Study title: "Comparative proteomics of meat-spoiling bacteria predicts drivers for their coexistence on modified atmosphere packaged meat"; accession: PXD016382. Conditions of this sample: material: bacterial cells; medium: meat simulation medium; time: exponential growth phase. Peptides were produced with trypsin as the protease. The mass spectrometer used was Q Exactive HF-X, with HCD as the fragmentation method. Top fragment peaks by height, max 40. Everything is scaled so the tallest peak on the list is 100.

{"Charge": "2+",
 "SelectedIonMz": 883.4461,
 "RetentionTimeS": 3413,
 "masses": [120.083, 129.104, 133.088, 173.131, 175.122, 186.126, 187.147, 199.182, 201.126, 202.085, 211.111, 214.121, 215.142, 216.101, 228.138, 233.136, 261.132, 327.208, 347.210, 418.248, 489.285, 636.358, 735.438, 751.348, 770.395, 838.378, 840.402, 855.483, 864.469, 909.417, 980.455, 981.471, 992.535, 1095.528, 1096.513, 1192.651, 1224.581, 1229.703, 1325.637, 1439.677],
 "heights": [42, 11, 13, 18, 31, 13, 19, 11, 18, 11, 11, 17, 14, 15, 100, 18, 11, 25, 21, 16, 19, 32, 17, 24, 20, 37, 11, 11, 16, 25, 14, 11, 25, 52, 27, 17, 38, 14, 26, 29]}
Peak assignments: 175.122 [y1], 347.210 [y3], 418.248 [y4], 489.285 [y5], 636.358 [y6], 864.469 [y8], 992.535 [y9], 1224.581 [y11], 1325.637 [y12], 1439.677 [y13], 228.138 [b2], 327.208 [b3], 211.111 [b2-17], 186.126 [internal NV-28], 214.121 [internal NV], 216.101 [internal NT], 120.083 [imm F]
Candidate: INVNTECQEVFAAATR (confidence 0.99)
Modifications: none; Chemical formula: C74H120N22O26S; Calculated monoisotopic mass: 1764.8465 Da; Mass error: +17.6 ppm; Cleavages seen: 11 of 15